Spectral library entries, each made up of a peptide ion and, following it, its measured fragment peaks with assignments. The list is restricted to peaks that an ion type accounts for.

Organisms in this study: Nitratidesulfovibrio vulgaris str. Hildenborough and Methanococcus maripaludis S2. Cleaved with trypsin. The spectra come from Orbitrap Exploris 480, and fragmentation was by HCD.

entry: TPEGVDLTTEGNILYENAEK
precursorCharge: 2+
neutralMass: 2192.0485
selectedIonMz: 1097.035
peak_mz: [102.055, 129.102, 147.113, 171.113, 199.108, 227.103, 276.157, 284.125, 286.139, 310.140, 328.151, 347.194, 383.197, 385.171, 456.246, 461.237, 466.233, 484.242, 498.219, 581.256, 590.280, 599.268, 611.305, 684.357, 694.344, 712.353, 753.343, 795.391, 813.401, 866.428, 896.437, 979.512, 1025.483, 1043.502, 1046.517, 1088.040, 1093.558, 1150.578, 1214.566, 1279.619, 1327.642, 1380.673, 1481.721, 1594.790, 1709.840]
intensity: [13, 33, 17, 34, 42, 21, 17, 25, 14, 17, 41, 24, 35, 61, 70, 65, 26, 70, 39, 22, 67, 93, 19, 33, 35, 55, 100, 25, 23, 75, 12, 24, 18, 15, 43, 27, 16, 80, 22, 49, 22, 87, 98, 30, 55]
ann: ["imm. E", "y1-H2O", "y1", "a2", "b2", "int(PE)", "y2", "int(PEG)", "int(EGV)", "b3-H2O", "b3", "y3", "int(PEGV)", "b4", "a5", "y4", "b5-H2O", "b5", "int(PEGVD)", "b6-H2O", "y5", "b6", "int(PEGVDL)", "a7", "b7-H2O", "b7", "y6", "b8-H2O", "b8", "y7", "b9-H2O", "y8", "b10-H2O", "b10", "y19++", "precursor-H2O++", "y9", "y10", "b12", "y11", "b13", "y12", "y13", "y14", "y15"]
Confidence: 0.99

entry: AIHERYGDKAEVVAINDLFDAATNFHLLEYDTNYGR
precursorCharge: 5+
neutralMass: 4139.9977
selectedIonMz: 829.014
peak_mz: [110.072, 120.081, 136.076, 157.134, 185.129, 230.079, 263.104, 343.163, 414.200, 513.937, 551.633, 610.297, 627.990, 635.813, 685.351, 690.834, 725.324, 734.884, 770.403, 821.392, 826.946, 871.917, 883.961, 884.466, 888.380, 907.436, 932.966, 933.473, 941.482, 942.963, 989.513, 991.457, 998.026, 1000.467, 1017.439, 1065.006, 1065.499, 1074.008, 1130.528, 1243.602, 1380.666]
intensity: [6, 55, 8, 10, 6, 7, 7, 11, 5, 7, 5, 17, 34, 5, 14, 6, 10, 23, 47, 6, 25, 21, 8, 9, 13, 25, 6, 8, 100, 46, 7, 8, 24, 59, 19, 7, 11, 53, 26, 14, 9]
ann: ["imm. H", "imm. F", "imm. Y", "a2", "b2", "int(ND)", "int(FD)", "int(IND)", "int(AIND)", "b14+++", "b15+++", "y5", "b17+++", "b11++", "b12++", "y11++", "y6", "b13++", "b6", "y13++", "b15++", "y14++", "b16++", "b16++ 13C", "y7", "y15++", "b17-NH3++", "b17-NH3++ 13C", "b17++", "y16++", "b18-NH3++", "y17-H2O++", "b18++", "y17++", "y8", "y18-H2O++", "y18-NH3++", "y18++", "y9", "y10", "y11"]
Confidence: 0.99

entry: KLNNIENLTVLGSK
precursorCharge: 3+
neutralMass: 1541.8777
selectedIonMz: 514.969
peak_mz: [102.055, 129.102, 130.087, 147.113, 173.129, 200.140, 201.124, 216.134, 226.084, 228.136, 229.094, 234.146, 244.094, 273.158, 291.167, 314.209, 356.229, 404.251, 453.247, 470.272, 503.321, 512.279, 555.364, 566.332, 583.357, 586.360, 604.368, 695.377, 712.401, 717.454, 809.420, 813.483, 814.476, 826.444, 831.496, 939.534, 960.532, 1022.559]
intensity: [29, 36, 5, 14, 17, 8, 23, 5, 6, 7, 5, 17, 5, 5, 51, 5, 6, 71, 38, 40, 60, 7, 10, 17, 43, 5, 100, 9, 30, 20, 17, 5, 8, 53, 33, 8, 8, 6]
ann: ["imm. E", "y1-H2O", "y1-NH3", "y1", "int(TV-CO)", "int(LN-CO)", "int(TV)", "y2-H2O", "int(EN-H2O)", "int(LN)", "int(NN)", "y2", "int(EN)", "y3-H2O", "y3", "int(LTV)", "b3", "y4", "b4-NH3", "b4", "y5", "b9-NH3++", "a5", "b5-NH3", "b5", "y6-H2O", "y6", "b6-NH3", "b6", "y7", "b7-NH3", "y8-H2O", "y8-NH3", "b7", "y8", "b8", "y9", "b9-H2O"]
Confidence: 0.99

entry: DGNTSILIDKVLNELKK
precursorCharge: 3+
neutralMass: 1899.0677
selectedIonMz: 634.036
peak_mz: [129.103, 145.061, 147.113, 172.072, 173.056, 242.187, 269.089, 275.209, 287.100, 314.209, 388.148, 457.170, 543.833, 600.374, 628.029, 628.358, 631.385, 656.917, 692.375, 713.459, 744.467, 756.975, 796.427, 807.502, 843.533, 856.010, 864.523, 911.456, 971.629, 1086.655, 1199.739]
intensity: [82, 26, 17, 11, 30, 10, 10, 16, 22, 10, 14, 9, 19, 38, 10, 25, 23, 92, 10, 60, 37, 100, 24, 69, 27, 21, 23, 11, 14, 30, 18]
ann: ["y1-H2O", "a2", "y1", "int(GN)", "b2", "int(LK)", "b3-H2O", "y2", "b3", "int(SIL)", "b4", "b5-H2O", "y9++", "y10++", "precursor-H2O+++", "precursor-NH3+++", "y5", "y11++", "b13++", "y12++", "y6", "y13++", "b8-H2O", "y14++", "y7", "y15-NH3++", "y15++", "b9-H2O", "y8", "y9", "y10"]
Confidence: 0.99